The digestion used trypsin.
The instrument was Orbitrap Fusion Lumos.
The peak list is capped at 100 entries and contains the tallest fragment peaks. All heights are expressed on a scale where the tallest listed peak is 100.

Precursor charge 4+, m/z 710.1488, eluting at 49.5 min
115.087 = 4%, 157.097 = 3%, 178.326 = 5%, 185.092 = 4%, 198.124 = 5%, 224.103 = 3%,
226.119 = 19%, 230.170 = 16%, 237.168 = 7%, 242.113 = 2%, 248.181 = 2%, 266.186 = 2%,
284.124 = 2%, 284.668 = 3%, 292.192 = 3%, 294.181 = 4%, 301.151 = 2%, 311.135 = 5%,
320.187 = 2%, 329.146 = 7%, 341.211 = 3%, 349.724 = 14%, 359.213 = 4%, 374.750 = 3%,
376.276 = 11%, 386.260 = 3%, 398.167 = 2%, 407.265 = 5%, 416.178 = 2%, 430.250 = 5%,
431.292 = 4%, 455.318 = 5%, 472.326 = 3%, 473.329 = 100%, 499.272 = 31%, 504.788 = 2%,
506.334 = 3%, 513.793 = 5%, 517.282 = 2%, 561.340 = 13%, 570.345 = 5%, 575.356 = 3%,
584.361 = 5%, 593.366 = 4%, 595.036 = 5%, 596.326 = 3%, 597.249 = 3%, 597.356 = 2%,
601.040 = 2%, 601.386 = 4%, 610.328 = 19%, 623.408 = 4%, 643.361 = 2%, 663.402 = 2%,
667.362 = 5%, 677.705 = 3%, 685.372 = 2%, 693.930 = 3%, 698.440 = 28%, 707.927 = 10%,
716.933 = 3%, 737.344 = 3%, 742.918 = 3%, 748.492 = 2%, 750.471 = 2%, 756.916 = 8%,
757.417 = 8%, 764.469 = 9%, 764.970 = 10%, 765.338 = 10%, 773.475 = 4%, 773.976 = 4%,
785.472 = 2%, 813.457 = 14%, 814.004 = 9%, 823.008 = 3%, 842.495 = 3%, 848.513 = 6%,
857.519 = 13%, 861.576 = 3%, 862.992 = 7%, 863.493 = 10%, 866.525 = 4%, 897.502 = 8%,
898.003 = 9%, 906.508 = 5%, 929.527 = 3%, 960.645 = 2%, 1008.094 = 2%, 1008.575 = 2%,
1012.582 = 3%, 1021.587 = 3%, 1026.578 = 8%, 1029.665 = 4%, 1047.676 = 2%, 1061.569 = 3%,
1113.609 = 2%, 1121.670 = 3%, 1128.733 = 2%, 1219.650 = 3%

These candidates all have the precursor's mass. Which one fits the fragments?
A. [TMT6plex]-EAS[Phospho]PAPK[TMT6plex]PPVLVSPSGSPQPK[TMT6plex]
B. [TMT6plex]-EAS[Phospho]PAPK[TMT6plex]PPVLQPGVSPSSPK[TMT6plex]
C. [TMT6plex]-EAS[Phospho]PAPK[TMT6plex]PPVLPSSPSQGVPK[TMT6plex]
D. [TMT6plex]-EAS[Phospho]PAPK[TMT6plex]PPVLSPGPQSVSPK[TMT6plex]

Answer: A
Matched b and y ions by option: 22 for A, 11 for B, 11 for C and 11 for D.

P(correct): 0.99
Labelled peaks: y2 473.329, b3-H3PO4 499.272, y4 698.440, b7 2+ 610.328, PQ internal 226.119, cleaved tag 230.170, b11 2+ 813.457, y4 2+ 349.724, b7-H3PO4 2+ 561.340, b13-H3PO4 2+ 857.519, y1 376.276, b11-H3PO4 2+ isotope 764.970, b5 765.338, b10-H3PO4 2+ 707.927, b12 2+ isotope 863.493, b11-H3PO4 2+ 764.469, b13-NH3 2+ 898.003, b12-H3PO4 2+ 814.004, b10 2+ isotope 757.417, b10 2+ 756.916, y8 1026.578, b13-H2O 2+ 897.502, b12 2+ 862.992, y2 2+ 237.168, SPSG internal 329.146, y3-NH3 584.361, y8 2+ 513.793, PPVL internal 407.265, b5-H3PO4 667.362, PQ-CO internal 198.124, b13 2+ 906.508, y2-H2O 455.318, b2 430.250, y3 601.386, PAPK[TMT6plex] internal 623.408, b1 359.213, PPVLVS internal 593.366, PPV internal 294.181, SP internal 185.092, y6 842.495, PSG-H2O internal 224.103, b7-H3PO4 1121.670, SP-CO internal 157.097, b3 597.249, y4-NH3 2+ 341.211, b17-H2O 2+ 1061.569, b4-H3PO4 596.326, PPVLV internal 506.334, PK[TMT6plex]PPVL internal 861.576, y7 929.527, a5 737.344, b17-H3PO4 2+ 1021.587, b7 1219.650, y5 785.472, PK[TMT6plex]PPV internal 748.492, y8-H2O 2+ 504.788, PSG internal 242.113, y9 1113.609, y8-H2O 1008.575